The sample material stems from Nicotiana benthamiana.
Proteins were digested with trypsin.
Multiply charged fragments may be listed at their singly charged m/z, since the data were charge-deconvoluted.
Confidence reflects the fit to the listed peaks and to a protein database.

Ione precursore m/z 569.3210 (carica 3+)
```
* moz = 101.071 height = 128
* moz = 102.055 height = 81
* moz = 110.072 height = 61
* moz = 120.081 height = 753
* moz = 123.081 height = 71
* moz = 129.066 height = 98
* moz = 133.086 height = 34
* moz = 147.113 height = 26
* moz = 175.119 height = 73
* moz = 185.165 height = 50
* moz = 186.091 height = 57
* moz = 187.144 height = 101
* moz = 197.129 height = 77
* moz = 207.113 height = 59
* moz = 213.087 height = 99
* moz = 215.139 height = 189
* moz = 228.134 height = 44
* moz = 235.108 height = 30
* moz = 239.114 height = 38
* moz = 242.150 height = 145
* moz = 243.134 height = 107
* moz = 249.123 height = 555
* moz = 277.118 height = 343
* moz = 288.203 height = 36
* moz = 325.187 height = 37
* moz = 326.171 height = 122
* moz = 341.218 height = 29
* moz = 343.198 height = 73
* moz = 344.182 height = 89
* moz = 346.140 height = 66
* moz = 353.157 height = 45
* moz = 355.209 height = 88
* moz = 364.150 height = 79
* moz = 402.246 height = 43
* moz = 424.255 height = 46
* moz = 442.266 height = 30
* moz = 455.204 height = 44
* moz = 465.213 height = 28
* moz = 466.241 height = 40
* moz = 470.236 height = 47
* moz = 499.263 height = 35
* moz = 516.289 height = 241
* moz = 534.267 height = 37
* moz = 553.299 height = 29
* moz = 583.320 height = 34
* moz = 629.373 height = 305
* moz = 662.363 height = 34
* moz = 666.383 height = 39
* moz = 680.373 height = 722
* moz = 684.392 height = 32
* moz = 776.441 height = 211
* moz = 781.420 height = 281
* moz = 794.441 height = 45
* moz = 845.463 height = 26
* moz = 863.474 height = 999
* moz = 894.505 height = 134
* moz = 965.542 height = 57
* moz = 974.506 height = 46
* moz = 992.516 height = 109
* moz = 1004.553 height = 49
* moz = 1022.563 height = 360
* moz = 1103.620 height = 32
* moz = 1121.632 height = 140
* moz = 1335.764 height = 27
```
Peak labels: 147.113 is y(1); 355.209 is y(3); 470.236 is y(4); 583.320 is y(5); 680.373 is y(6); 781.420 is y(7); 894.505 is y(8); 965.542 is y(9); 1022.563 is y(10); 1121.632 is y(11); 1335.764 is y(13); 129.066 is b(2); 242.150 is b(3); 684.392 is b(7); 662.363 is y(6)-18; 1004.553 is y(10)-18; 1103.620 is y(11)-18; 666.383 is b(7)-18; 794.441 is b(9)-18; 101.071 is a(2); 228.134 is int. VGA; 326.171 is int. PLD; 341.218 is int. LVGA; 343.198 is int. GALT; 344.182 is int. LET; 534.267 is int. PLDHA; 102.055 is imm. E; 110.072 is imm. H
Top hit: GALETLVGALTPLDHAK (99%)
Modified residues: none | Precursor error: +0.1 ppm | Neutral mass: 1704.941 Da